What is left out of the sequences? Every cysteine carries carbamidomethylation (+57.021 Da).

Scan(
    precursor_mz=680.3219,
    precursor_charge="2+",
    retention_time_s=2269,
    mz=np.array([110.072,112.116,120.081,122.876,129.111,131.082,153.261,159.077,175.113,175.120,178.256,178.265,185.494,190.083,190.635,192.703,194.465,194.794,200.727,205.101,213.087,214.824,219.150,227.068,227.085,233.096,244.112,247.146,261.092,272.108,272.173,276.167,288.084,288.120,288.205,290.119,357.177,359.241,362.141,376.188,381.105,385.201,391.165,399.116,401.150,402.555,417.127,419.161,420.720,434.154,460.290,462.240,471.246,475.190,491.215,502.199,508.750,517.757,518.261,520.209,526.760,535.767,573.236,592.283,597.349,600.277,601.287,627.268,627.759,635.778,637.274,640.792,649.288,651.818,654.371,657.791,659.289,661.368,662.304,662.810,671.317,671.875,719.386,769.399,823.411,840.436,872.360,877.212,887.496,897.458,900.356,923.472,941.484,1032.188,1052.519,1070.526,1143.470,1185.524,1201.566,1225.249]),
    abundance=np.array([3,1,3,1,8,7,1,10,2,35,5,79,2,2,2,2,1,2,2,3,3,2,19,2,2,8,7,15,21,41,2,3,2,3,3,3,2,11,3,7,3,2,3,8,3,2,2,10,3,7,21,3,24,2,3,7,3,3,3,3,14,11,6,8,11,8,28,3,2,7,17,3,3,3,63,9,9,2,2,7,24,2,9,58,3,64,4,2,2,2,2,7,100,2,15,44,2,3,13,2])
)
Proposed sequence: GTMETADGHTAIR, probability 99%
Modified residues: none
Calculated monoisotopic mass: 1358.6249 Da
Precursor error: +3.2 ppm
Cleavages seen: 12 of 12
Protein match: Hypothetical conserved protein (RHE_CH01493, Q2KA40)
Termini: one end was not made by the enzyme
Residues the ladder does not order: none
What each peak is: immonium H (110.072) | a2 (131.082) | b2 (159.077) | y1 (175.120) | int(TM-28) (205.101) | int(TM) (233.096) | int(ME) (261.092) | b3-18 (272.108) | int(TAD) (288.120) | y2 (288.205) | b3 (290.119) | y3 (359.241) | int(TME) (362.141) | y7^2 (385.201) | a4 (391.165) | b4-18 (401.150) | b4 (419.161) | y8^2 (420.720) | y4 (460.290) | y9-18^2 (462.240) | y9^2 (471.246) | b5-18 (502.199) | b5 (520.209) | y10-18^2 (526.760) | y10^2 (535.767) | b6-18 (573.236) | y11-18^2 (592.283) | y5 (597.349) | y11^2 (601.287) | y12^2 (651.818) | y6 (654.371) | precursor-18^2 (671.317) | y7 (769.399) | y8-17 (823.411) | y8 (840.436) | a9 (872.360) | b9 (900.356) | y9-18 (923.472) | y9 (941.484) | y10-18 (1052.519) | y10 (1070.526) | b12 (1185.524) | y11 (1201.566)

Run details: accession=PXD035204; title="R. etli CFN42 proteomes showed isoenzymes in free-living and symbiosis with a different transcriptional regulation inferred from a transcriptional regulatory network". In terms of species, the sample is from Rhizobium etli CFN 42. The digestion used trypsin. Run on LTQ, fragmented with HCD.